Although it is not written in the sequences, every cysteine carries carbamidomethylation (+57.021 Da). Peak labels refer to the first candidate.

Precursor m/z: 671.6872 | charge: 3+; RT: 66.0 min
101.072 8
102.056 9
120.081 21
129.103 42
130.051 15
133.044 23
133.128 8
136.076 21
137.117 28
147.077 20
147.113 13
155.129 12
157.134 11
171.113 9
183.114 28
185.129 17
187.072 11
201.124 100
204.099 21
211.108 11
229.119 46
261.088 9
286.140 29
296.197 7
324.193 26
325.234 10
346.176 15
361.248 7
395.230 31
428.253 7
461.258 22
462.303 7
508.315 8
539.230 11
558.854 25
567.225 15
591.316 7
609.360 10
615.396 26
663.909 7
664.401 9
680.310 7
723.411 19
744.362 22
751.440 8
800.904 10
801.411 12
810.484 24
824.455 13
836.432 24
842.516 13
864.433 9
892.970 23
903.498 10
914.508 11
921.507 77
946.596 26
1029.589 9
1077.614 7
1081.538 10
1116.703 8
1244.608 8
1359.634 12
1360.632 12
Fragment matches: 102.06 is a1, 120.08 is immonium F, 129.10 is y1-H2O, 133.04 is immonium C(cam), 136.08 is immonium Y, 147.11 is y1, 157.13 is internal-IA-CO, 185.13 is internal-IA, 201.12 is a2, 211.11 is b2-H2O, 229.12 is b2, 324.19 is b3-H2O, 361.25 is y3, 395.23 is b4-H2O, 428.25 is internal-AIKD, 461.26 is y8^2, 508.32 is b5-H2O, 567.23 is internal-KDYC, 609.36 is y5, 680.31 is y11^2, 723.41 is y6, 744.36 is y12^2, 751.44 is b7-H2O, 800.90 is y13^2, 801.41 is y13^2 13C, 824.46 is y7, 836.43 is y14^2, 892.97 is y15^2, 903.50 is y8-H2O, 914.51 is b8-H2O, 921.51 is y8, 1081.54 is y9, 1244.61 is y10, 1359.63 is y11, 1360.63 is y11 13C
Call: EVIAIKDYCPTNFTTLK
Probability: 99%
Alternatives: nothing close
Modified residues: only the fixed ones
Precursor error: +5.4 ppm
Explained intensity: 63%
From protein: SH3 domain-binding protein 4 (SH3BP4, Q9P0V3)
Neutral mass: 2012.040 Da
Residues the ladder does not order: E1-V2, F13-T14, T15-L16

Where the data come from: The sample was taken from Homo sapiens. Experimental condition: extract: whole proteome; method: triplex SILAC (light/medium/heavy), basic reversed-phase fractionation, Q Exactive; silac mix: light DMSO, medium lenalidomide 1 uM, heavy lenalidomide 10 uM; fraction: 13. Digestion was done with trypsin. Fragment ions were generated by HCD.